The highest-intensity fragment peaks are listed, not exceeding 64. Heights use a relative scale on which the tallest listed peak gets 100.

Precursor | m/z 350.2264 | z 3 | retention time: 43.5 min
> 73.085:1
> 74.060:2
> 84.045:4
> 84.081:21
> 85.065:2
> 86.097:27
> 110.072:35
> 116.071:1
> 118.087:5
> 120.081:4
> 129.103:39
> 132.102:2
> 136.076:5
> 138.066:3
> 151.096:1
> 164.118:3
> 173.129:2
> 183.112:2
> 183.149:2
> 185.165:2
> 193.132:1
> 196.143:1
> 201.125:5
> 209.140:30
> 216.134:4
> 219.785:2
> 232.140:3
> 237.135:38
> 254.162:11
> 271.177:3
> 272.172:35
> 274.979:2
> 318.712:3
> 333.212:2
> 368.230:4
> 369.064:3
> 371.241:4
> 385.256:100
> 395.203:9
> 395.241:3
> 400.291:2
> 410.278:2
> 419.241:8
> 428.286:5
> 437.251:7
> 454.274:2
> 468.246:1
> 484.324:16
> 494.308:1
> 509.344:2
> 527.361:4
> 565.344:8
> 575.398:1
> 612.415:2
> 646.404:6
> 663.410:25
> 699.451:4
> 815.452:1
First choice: HVISKVPRI (confidence 99%)
PTMs: none; Monoisotopic mass: 1047.6553 Da; Precursor error: +2.0 ppm; Share of listed intensity explained: 65%; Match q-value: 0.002; From protein: Histone-lysine N-methyltransferase 2A (KMT2A, Q03164); Position in protein: 2137-2145; Organism: Homo sapiens; Order taken from the database: H1-V2, P7-R8
Peak assignments:
385.256 y3
237.135 b2
110.072 Imm-H
209.140 a2
86.097 Imm-L/I
84.081 Imm-K-NH3
484.324 y4
254.162 PR internal
419.241 b4-H2O
565.344 b5
437.251 b4
646.404 b6-H2O
201.125 IS internal
428.286 VISK internal
216.134 SK internal
699.451 y6
368.230 y3-NH3
271.177 y2-NH3
183.112 IS-H2O internal
173.129 IS-CO internal
612.415 y5
132.102 y1
193.132 y3++

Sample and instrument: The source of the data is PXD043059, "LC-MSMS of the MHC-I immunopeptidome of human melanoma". Organism: Homo sapiens. Recorded for this sample: extract: MHC class I immunoprecipitated peptides. Sample preparation did not include digestion with a protease. The experiment used orbitrap as its mass spectrometer.